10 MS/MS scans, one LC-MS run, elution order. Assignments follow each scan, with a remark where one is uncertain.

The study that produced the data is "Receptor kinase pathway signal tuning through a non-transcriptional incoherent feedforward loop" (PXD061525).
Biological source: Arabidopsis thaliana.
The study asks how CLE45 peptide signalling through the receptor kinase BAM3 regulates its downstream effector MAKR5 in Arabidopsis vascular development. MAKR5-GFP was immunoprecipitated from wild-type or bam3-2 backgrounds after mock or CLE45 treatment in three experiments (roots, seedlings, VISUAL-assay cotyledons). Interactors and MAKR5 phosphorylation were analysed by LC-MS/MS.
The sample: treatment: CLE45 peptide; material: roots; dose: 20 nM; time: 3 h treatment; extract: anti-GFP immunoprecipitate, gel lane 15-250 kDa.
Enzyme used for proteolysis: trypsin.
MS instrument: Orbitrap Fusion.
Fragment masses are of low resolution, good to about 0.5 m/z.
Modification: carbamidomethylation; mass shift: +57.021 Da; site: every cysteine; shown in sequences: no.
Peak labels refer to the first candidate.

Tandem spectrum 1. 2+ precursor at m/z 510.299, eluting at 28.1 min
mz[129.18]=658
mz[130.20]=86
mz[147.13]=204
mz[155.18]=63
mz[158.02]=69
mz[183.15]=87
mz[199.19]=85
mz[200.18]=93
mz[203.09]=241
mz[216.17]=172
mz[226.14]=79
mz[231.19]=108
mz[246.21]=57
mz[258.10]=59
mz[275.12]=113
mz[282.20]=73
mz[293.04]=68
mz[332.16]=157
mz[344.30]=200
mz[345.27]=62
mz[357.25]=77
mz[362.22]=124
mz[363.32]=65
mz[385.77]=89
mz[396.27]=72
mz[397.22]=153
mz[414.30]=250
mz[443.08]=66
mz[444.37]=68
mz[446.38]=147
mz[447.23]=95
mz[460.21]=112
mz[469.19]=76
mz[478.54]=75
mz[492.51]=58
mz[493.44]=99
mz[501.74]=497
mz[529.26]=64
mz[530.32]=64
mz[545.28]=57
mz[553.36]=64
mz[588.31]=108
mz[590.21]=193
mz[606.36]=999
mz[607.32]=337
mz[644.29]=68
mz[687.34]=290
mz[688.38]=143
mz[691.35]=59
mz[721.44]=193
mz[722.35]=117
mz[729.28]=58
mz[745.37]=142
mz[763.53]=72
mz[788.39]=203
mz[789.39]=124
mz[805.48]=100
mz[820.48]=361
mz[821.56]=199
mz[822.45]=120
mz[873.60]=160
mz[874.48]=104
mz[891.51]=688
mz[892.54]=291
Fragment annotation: 147.13 y1, 275.12 y2, 362.22 y3, 606.36 y5, 721.44 y6, 820.48 y7, 891.51 y8, 446.38 y8++, 200.18 b2, 414.30 b4, 745.37 b7, 129.18 y1-H2O, 258.10 y2-NH3, 246.21 y4-H2O++, 183.15 b2-NH3, 282.20 b3-NH3, 396.27 b4-H2O, 397.22 b4-NH3, 501.74 parent-H2O++, 607.32 y5 isotope, 722.35 y6 isotope, 821.56 y7 isotope, 892.54 y8 isotope
Hits:
  KAVDPFSKK (99%)
Bonds covered: 7 of 8

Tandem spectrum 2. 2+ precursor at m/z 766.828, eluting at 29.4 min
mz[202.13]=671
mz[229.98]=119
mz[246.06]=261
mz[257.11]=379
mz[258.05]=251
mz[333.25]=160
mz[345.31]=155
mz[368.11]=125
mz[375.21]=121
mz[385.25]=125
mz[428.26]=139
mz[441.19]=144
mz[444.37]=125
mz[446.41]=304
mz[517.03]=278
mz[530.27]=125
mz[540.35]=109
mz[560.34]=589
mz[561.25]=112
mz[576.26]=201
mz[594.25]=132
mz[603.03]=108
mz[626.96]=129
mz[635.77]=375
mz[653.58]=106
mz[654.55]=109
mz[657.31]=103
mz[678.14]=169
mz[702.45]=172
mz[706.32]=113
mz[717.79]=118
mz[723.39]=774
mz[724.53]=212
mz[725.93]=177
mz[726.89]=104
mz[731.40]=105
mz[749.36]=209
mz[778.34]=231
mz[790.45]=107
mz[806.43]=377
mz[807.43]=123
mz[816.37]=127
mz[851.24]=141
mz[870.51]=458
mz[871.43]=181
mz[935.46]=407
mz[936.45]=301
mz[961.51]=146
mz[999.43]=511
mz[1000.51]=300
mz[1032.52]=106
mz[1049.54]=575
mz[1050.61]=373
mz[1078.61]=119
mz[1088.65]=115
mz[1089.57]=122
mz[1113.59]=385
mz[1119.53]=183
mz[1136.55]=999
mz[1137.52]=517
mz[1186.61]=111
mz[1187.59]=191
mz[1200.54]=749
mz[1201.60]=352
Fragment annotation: 246.06 y2, 345.31 y3, 446.41 y4, 560.34 y5, 723.39 y6, 870.51 y7, 999.43 y8, 1113.59 y9, 1200.54 y10, 202.13 b3, 333.25 b4, 428.26 y4-H2O, 706.32 y6-NH3, 561.25 y5 isotope, 724.53 y6 isotope, 871.43 y7 isotope, 1000.51 y8 isotope, 1201.60 y10 isotope
Hits:
  SGGMSNEM[Oxidation]YNTVAR (99%)
Bonds covered: 10 of 13

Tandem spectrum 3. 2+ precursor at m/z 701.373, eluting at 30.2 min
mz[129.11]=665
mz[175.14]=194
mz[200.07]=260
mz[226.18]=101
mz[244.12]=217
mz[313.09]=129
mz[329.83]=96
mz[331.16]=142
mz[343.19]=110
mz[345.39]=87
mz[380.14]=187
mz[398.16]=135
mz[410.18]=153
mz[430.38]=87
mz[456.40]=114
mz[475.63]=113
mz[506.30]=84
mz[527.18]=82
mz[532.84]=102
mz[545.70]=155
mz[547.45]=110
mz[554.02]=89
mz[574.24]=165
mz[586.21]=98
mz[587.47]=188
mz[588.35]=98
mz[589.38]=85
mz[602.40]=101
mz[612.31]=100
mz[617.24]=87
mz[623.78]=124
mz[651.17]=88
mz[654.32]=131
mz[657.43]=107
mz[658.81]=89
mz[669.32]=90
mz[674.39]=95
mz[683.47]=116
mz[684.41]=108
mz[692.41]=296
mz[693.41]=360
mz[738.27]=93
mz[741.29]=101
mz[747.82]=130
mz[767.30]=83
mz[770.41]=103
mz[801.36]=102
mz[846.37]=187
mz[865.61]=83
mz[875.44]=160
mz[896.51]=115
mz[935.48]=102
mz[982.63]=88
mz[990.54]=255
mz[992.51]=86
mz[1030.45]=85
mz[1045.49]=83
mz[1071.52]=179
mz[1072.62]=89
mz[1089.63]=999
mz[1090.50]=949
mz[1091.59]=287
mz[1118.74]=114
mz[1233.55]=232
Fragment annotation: 244.12 y2, 331.16 y3, 935.48 y9, 992.51 y10, 1089.63 y11, 313.09 b3, 410.18 b4, 1071.52 b11, 129.11 y1-H2O, 226.18 y2-H2O, 846.37 y8-H2O, 1072.62 b11 isotope
Hits:
  [Acetyl]-AAKPGAATPTYSPK (90%)
Bonds covered: 5 of 13 | From protein: Exosome complex component RRP41-like (RRP41L, A2RVK7)

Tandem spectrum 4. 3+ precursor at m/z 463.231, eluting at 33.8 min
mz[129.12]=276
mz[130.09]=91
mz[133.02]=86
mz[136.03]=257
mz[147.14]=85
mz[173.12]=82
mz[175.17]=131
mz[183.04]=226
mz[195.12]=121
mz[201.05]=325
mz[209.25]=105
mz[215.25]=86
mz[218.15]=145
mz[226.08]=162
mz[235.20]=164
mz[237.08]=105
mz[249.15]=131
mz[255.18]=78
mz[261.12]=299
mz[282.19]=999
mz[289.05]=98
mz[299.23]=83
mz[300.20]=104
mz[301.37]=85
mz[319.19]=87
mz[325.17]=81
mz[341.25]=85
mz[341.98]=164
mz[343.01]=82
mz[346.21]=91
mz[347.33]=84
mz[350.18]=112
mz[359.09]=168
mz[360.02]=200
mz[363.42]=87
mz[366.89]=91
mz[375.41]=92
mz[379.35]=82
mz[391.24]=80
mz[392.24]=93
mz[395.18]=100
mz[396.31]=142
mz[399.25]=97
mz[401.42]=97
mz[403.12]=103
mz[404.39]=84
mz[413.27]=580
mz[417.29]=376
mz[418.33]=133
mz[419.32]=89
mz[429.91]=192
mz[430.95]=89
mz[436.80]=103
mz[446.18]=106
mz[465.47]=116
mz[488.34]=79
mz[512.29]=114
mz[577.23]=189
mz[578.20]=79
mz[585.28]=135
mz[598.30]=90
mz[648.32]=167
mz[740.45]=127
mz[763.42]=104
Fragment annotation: 147.14 y1, 261.12 y2, 417.29 y4, 577.23 y5, 648.32 y6, 763.42 y7, 488.34 y9++, 413.27 b3, 512.29 b4, 740.45 b6, 129.12 y1-H2O, 399.25 y4-H2O, 395.18 b3-H2O, 418.33 y4 isotope, 578.20 y5 isotope
Hits:
  FQHVLDACGVNK (99%)
Bonds covered: 8 of 11

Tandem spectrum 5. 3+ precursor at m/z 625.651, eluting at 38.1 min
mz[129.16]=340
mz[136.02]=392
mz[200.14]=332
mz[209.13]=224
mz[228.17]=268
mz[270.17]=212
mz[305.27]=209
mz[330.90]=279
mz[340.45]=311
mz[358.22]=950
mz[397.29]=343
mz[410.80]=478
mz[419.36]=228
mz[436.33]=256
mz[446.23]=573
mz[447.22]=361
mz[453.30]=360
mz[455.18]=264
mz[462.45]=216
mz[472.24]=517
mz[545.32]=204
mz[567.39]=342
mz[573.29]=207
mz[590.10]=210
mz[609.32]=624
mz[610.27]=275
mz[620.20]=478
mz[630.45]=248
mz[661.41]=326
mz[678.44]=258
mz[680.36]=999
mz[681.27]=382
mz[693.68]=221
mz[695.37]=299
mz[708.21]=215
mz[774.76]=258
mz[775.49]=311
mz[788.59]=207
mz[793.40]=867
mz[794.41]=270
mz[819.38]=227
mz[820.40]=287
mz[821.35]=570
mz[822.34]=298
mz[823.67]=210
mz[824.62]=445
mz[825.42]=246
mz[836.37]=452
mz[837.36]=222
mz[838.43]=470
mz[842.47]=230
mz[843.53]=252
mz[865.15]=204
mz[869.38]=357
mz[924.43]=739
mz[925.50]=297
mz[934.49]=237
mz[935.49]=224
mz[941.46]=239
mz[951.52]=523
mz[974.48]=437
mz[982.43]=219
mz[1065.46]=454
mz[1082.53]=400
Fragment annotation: 358.22 y4, 472.24 y5, 609.32 y6, 305.27 y6++, 680.36 y7, 793.40 y8, 397.29 y8++, 924.43 y9, 774.76 y14++, 824.62 y15++, 228.17 b2, 678.44 b6, 838.43 b7, 951.52 b8, 1082.53 b9, 836.37 b15++, 129.16 y1-H2O, 455.18 y5-NH3, 446.23 b4-H2O, 545.32 b5-H2O, 820.40 b7-H2O, 821.35 b7-NH3, 934.49 b8-NH3, 200.14 a2, 865.15 b16++ or y16-H2O++, 610.27 y6 isotope, 681.27 y7 isotope, 794.41 y8 isotope, 822.34 b7-NH3 isotope, 925.50 y9 isotope
Hits:
  QVVHVDCIMLAHNPGGK (99%)
Bonds covered: 11 of 16

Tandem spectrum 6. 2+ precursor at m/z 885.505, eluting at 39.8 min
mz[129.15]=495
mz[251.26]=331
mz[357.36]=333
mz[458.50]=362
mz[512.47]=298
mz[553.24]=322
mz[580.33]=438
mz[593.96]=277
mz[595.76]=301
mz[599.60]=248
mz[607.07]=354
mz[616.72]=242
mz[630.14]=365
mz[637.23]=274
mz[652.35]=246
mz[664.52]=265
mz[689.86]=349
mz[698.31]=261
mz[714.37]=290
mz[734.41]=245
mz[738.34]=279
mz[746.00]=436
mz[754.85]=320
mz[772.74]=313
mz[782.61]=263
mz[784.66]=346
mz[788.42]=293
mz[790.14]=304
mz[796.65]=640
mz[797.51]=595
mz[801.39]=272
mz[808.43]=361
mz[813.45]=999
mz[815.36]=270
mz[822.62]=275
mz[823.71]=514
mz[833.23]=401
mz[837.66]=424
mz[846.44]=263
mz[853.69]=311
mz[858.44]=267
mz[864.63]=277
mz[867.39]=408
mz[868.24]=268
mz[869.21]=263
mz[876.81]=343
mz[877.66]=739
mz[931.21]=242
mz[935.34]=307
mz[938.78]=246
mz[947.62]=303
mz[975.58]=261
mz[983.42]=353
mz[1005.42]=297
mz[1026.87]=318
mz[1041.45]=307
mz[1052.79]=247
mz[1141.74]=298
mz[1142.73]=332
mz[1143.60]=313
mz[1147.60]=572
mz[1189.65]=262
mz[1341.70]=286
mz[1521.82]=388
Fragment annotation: 357.36 y3, 1026.87 y9, 1141.74 y10, 1341.70 y12, 129.15 y1-H2O, 876.81 parent-H2O++
Hits:
  DKGQTVDLVLESKPLK (70%)

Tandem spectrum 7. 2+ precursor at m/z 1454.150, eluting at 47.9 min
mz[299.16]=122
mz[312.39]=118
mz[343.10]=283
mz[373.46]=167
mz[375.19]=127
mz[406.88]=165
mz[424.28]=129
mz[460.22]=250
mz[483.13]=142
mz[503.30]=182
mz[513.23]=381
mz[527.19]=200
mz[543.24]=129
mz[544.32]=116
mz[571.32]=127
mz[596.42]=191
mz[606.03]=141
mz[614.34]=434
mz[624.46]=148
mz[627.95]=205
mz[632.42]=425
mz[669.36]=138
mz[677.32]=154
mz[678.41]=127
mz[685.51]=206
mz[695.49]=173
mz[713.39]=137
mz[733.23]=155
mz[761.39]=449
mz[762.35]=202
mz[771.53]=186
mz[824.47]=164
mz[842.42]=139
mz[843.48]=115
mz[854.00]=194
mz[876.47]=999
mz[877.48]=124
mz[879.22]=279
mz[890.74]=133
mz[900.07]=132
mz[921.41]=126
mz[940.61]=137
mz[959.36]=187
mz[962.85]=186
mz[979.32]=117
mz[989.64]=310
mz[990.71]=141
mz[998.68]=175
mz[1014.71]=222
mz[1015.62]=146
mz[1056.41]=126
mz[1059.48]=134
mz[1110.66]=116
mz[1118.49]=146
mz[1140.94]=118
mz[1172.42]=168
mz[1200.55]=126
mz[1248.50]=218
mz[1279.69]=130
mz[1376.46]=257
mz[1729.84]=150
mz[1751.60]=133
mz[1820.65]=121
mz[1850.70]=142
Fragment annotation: 375.19 y3, 632.42 y6, 761.39 y7, 876.47 y8, 989.64 y9, 1118.49 y10, 460.22 b5, 1059.48 b11, 513.23 b6-H2O, 614.34 b7-H2O, 713.39 b8-H2O, 842.42 b9-H2O, 503.30 a6, 762.35 y7 isotope, 877.48 y8 isotope, 990.71 y9 isotope
Hits:
  AEASTATVEAQVEEDEEEIDETGVEAR (90%)
Bonds covered: 8 of 26

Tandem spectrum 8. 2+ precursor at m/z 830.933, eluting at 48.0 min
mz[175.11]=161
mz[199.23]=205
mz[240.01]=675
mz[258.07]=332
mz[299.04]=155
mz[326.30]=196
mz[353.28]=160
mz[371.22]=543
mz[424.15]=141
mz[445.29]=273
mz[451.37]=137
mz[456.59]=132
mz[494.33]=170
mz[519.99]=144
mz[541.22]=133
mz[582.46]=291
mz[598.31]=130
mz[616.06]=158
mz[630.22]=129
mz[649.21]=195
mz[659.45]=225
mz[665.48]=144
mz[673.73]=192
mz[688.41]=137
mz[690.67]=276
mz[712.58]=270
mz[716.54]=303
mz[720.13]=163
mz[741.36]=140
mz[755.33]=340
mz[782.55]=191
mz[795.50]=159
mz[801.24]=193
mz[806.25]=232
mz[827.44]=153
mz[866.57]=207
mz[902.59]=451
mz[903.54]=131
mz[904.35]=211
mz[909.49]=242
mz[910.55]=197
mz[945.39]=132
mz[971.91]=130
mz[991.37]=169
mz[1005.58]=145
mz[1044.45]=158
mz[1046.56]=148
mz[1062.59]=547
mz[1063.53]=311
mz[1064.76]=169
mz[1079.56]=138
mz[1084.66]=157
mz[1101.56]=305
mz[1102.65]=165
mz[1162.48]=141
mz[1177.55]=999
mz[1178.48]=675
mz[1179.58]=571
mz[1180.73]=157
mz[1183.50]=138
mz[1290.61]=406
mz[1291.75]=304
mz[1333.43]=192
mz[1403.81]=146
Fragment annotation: 445.29 y4, 659.45 y6, 716.54 y7, 902.59 y9, 1062.59 y10, 1177.55 y11, 1290.61 y12, 1403.81 y13, 258.07 b3, 371.22 b4, 945.39 b9, 827.44 y8-H2O, 353.28 b4-H2O, 741.36 b7-H2O, 903.54 y9 isotope, 1063.53 y10 isotope, 1178.48 y11 isotope, 1291.75 y12 isotope
Hits:
  GSILLDCGEGTLGQLK (95%)
Bonds covered: 8 of 15

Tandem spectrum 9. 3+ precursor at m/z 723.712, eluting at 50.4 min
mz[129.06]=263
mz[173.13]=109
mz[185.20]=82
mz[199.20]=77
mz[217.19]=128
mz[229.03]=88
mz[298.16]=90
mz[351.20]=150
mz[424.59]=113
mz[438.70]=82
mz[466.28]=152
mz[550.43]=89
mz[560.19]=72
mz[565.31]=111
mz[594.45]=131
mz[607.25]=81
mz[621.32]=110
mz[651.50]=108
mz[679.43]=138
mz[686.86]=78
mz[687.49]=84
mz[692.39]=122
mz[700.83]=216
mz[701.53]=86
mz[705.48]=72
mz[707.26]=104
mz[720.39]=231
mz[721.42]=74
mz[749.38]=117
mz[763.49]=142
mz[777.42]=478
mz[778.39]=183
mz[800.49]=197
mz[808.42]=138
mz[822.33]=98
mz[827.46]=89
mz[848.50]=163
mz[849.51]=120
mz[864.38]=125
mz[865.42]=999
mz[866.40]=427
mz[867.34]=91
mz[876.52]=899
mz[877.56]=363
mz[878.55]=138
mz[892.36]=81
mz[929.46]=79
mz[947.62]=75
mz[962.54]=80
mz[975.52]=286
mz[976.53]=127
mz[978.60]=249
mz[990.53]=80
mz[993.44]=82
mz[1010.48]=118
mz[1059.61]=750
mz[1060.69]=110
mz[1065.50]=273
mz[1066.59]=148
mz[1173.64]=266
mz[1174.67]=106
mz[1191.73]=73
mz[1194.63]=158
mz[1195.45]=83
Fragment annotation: 351.20 y3, 466.28 y4, 565.31 y5, 679.43 y6, 808.42 y7, 865.42 y8, 978.60 y9, 1065.50 y10, 1194.63 y11, 550.43 b5, 621.32 b6, 720.39 b7, 777.42 b8, 876.52 b9, 438.70 b9++, 975.52 b10, 1191.73 b12, 1173.64 b12-H2O, 929.46 b19-H2O++, 199.20 a2, 692.39 a7, 947.62 a10, 721.42 b7 isotope, 778.39 b8 isotope, 866.40 y8 isotope, 877.56 b9 isotope, 976.53 b10 isotope, 1066.59 y10 isotope, 1174.67 b12-H2O isotope, 1195.45 y11 isotope
Hits:
  ILGHEAVGVVESIGENVDGFK (99%)
Bonds covered: 14 of 20

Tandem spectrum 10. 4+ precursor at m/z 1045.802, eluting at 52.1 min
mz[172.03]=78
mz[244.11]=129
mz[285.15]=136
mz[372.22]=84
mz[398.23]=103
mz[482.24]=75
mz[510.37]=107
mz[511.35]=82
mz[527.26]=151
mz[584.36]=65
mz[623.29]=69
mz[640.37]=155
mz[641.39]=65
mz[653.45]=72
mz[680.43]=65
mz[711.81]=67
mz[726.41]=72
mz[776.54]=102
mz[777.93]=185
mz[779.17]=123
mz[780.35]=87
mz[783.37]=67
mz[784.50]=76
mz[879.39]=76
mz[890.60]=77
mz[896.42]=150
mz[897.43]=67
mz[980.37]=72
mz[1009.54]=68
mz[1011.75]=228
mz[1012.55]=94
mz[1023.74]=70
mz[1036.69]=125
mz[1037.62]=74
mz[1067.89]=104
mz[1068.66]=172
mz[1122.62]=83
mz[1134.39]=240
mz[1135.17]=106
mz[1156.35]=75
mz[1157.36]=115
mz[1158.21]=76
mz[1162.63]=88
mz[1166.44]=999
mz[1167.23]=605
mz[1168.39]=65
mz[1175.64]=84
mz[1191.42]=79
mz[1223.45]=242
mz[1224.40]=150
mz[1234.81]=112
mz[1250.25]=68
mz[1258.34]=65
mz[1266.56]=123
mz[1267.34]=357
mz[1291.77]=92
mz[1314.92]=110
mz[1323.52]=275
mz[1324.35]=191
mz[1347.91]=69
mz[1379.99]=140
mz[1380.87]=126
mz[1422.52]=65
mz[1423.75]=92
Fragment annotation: 244.11 y2, 372.22 y3, 776.54 y6, 510.37 y8++, 1011.75 y17++, 777.93 y20+++, 1223.45 y21++, 1266.56 y22++, 1379.99 y24++, 172.03 b2, 285.15 b3, 398.23 b4, 527.26 b5, 640.37 b6, 1323.52 b13, 711.81 b14++, 1023.74 b20++, 623.29 b6-NH3, 1009.54 a10, 1166.44 y9 or y20++, 641.39 b6 isotope, 1324.35 b13 isotope
Hits:
  GNILELGPENASQVILSNPVLNEGALEELM[Oxidation]KDQYLKPK (90%)
Bonds covered: 16 of 37